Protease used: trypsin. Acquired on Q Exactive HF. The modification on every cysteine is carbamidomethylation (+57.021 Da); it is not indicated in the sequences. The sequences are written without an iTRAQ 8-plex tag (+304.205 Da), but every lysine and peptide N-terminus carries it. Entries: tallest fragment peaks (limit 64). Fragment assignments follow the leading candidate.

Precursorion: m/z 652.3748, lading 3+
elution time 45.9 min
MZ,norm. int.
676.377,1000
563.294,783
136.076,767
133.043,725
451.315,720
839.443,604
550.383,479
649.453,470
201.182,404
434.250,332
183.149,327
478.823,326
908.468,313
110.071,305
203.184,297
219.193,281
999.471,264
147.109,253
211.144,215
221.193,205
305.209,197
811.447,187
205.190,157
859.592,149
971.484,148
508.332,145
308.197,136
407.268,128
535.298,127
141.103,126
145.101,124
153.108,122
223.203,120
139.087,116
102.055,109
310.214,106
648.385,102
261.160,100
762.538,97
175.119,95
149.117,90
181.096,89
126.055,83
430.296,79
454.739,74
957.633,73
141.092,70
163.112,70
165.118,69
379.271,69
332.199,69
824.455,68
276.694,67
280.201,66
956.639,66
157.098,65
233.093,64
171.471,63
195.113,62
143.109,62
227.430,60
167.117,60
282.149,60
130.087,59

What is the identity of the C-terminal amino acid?
Lysine, K.

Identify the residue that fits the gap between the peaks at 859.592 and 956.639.
Measured gap 97.047 versus residue mass 97.053: a match to proline (P).

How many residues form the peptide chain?
Number of residues: 11.

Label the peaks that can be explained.
451.32 y1 +K, 550.38 y2 +V, 649.45 y3 +V, 762.54 y4 +I, 859.59 y5 +P, 430.30 y5++, 956.64 y6 +P, 478.82 y6++, 434.25 b1 +E, 563.29 b2 +E, 676.38 b3 +L, 839.44 b4 +Y, 999.47 b5 +C, 535.30 a2, 648.39 a3, 811.45 a4, 167.12 PP-CO internal, 183.15 PI-CO internal, 195.11 PP internal, 211.14 PI internal, 308.20 PPI internal, 102.06 imm. E, 133.04 imm. C(cam), 136.08 imm. Y, 305.21 whole tag

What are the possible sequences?
  EELYCPPIVVK (99%)

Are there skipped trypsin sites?
Missed sites: 0.

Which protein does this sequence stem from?
Dysferlin (A0A8C2S3A3), residues 1414 to 1424; it is shared, with other genes numbering 4.

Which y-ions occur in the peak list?
y1, y2, y3, y4, y5 and y6.

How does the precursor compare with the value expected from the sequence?
Theoretical m/z = 652.3759, thus error = -1.7 ppm.